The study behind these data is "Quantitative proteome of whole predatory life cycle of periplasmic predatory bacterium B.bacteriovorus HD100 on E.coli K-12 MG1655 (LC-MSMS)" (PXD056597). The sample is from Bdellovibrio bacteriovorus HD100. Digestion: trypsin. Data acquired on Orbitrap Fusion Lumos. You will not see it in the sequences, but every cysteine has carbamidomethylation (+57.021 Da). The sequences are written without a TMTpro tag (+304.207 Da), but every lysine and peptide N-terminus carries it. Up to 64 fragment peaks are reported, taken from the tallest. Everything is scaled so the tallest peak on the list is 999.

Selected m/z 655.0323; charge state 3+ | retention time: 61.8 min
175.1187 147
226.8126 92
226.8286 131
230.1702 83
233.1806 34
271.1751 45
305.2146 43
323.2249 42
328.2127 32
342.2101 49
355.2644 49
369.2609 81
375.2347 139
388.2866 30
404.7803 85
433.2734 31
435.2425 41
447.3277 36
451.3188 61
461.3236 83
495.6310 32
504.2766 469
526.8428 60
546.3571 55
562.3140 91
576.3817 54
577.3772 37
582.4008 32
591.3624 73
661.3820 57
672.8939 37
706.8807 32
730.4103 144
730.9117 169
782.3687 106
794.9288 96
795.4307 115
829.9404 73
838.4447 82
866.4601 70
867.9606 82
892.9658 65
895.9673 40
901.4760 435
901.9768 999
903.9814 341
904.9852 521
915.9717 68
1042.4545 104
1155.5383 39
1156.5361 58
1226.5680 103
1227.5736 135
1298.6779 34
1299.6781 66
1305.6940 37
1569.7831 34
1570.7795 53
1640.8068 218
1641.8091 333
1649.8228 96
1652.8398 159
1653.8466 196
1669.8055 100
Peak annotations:
175.1187 → y1
375.2347 → y3
1227.5736 → y10 isotope
795.4307 → b8^2+ isotope
1226.5680 → y10
794.9288 → b8^2+
838.4447 → b9^2+
369.2609 → b1^2+
829.9404 → b9-17^2+
271.1751 → y2-17
305.2146 → whole tag
Suggested sequence: KNHEEEVNSLR [90%]
Mods: only the fixed ones
Calculated monoisotopic mass: 1962.0780 Da
Precursor error: -1.5 ppm
Explained intensity: 14%
Bond coverage: 4 of 10
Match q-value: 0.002
Measured neutral mass: 1962.075 Da